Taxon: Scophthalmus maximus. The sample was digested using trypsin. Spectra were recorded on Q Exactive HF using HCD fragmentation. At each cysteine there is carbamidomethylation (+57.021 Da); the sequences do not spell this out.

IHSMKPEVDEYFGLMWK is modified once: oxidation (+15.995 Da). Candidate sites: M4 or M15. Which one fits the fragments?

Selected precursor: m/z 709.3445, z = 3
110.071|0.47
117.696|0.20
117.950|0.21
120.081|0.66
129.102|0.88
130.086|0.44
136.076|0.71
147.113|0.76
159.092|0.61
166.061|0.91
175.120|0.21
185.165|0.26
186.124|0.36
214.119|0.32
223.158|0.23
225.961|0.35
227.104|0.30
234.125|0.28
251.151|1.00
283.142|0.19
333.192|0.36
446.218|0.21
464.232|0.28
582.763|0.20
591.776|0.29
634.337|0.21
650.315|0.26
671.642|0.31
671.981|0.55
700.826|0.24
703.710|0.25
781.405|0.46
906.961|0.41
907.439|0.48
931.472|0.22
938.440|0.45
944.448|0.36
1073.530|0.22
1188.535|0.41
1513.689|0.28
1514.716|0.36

The modification must be on M4, not on M15, to fit b10^2+ at 591.776, y6 at 781.405 and y9 at 1188.535. It sits on M4: IHSM(+15.99)KPEVDEYFGLMWK.

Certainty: 99%
Assigned peaks: 147.113 y1, 333.192 y2, 464.232 y3, 634.337 y5, 781.405 y6, 1188.535 y9, 1513.689 y12, 938.440 y15^2+, 671.642 y16^3+, 251.151 b2, 591.776 b10^2+, 129.102 y1-18, 130.086 y1-17, 446.218 y3-18, 223.158 a2, 227.104 int(PE), 110.071 immonium H, 120.081 immonium F, 136.076 immonium Y, 159.092 immonium W, 671.981 y16^3+ isotope